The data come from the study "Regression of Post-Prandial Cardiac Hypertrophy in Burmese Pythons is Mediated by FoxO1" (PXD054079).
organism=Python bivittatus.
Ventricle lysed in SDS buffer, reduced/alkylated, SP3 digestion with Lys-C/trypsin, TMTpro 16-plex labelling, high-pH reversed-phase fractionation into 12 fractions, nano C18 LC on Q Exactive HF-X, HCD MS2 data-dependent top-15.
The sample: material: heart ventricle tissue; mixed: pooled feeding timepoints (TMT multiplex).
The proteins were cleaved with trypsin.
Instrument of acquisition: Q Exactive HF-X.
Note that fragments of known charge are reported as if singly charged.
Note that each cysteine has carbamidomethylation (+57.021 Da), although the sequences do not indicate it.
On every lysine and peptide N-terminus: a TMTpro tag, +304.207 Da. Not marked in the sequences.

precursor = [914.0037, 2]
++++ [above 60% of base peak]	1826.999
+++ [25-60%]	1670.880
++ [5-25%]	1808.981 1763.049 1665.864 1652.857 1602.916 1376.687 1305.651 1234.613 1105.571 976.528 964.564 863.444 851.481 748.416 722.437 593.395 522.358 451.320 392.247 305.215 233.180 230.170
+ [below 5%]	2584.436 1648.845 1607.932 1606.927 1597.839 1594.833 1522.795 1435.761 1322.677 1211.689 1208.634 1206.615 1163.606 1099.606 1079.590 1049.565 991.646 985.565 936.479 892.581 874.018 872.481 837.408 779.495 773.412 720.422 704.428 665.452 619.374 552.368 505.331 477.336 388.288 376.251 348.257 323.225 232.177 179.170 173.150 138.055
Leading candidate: SLNEDLEEAAK
Est. probability: 0.99
Mods: only the fixed ones; Chemical formula: C66[13C]14H133N15[15N]4O28; Backbone bonds with an ion: 10 of 10; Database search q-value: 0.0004; Species: Python bivittatus; Neutral mass: 1825.993 Da
Annotated peaks: 451.320 is y1, 522.358 is y2, 593.395 is y3, 722.437 is y4, 851.481 is y5, 964.564 is y6, 1079.590 is y7, 1208.634 is y8, 1322.677 is y9, 1435.761 is y10, 392.247 is b1, 505.331 is b2, 619.374 is b3, 748.416 is b4, 863.444 is b5, 976.528 is b6, 1105.571 is b7, 1234.613 is b8, 1305.651 is b9, 1376.687 is b10, 704.428 is y4-H2O, 477.336 is a2, 720.422 is a4, 1206.615 is a8, 1826.999 is precursor, 305.215 is whole tag